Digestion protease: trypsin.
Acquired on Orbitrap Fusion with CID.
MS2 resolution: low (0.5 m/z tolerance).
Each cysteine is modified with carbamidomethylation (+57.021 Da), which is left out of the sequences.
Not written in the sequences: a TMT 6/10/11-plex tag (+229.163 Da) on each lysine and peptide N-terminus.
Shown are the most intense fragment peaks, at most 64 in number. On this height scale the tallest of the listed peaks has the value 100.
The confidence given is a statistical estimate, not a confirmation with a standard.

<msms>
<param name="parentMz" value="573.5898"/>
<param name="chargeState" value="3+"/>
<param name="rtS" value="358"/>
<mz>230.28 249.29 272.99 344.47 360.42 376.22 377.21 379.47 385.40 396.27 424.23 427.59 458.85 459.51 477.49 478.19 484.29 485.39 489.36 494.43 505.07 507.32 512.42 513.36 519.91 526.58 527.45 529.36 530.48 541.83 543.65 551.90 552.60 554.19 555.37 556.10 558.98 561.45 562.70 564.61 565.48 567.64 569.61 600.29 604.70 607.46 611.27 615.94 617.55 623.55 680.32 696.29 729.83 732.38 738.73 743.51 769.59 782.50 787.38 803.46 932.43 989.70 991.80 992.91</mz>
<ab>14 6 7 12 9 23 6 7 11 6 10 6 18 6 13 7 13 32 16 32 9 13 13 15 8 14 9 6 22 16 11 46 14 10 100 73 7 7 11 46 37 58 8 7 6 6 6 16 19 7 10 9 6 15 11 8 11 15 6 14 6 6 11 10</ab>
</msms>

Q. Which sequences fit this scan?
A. GHEDTM[Oxidation]ADQEANR
Confidence: high, 99%

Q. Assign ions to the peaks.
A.
y_3 360.42
y_4 489.36
y_5 617.55
y_6 732.38
y_7 803.46
y_9(2+) 526.58
b_2 424.23
b_5 769.59
b_5(2+) 385.40
b_6(2+) 458.85
b_7(2+) 494.43
b_8(2+) 551.90
b_9(2+) 615.94
b_10(2+) 680.32
y_5-NH3 600.29
y_8-H2O 932.43
b_7-H2O(2+) 485.39
a_2 396.27
parent-H2O(3+) 567.64

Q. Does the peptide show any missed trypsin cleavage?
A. There are none.

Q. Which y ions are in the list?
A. y3, y4, y5, y6, y7 and y9.

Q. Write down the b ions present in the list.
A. b2, b5, b6, b7, b8, b9 and b10.